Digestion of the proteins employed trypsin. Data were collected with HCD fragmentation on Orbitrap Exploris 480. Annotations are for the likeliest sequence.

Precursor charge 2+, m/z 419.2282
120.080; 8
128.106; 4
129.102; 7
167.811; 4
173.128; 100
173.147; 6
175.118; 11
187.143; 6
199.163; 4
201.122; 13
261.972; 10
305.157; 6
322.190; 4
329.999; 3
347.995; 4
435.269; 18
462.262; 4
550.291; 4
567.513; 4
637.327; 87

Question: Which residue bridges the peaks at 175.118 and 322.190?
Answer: The difference is 147.072, which corresponds to phenylalanine (F), residue mass 147.068.

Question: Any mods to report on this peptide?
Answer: No, there is none to report.

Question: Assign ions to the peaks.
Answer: 175.118 -> y1 +R, 322.190 -> y2 +F, 435.269 -> y3 +L, 550.291 -> y4 +D, 637.327 -> y5 +S, 201.122 -> b2 +TV, 305.157 -> y2-17, 173.128 -> a2, 120.080 -> Imm-F

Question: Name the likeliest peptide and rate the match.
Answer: TVSDLFR [0.98]

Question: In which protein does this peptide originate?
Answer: Mitochondrial proton/calcium exchanger protein (letm-1, Q9XVM0), residues 140 to 146.

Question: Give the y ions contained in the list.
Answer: y1, y2, y3, y4 and y5.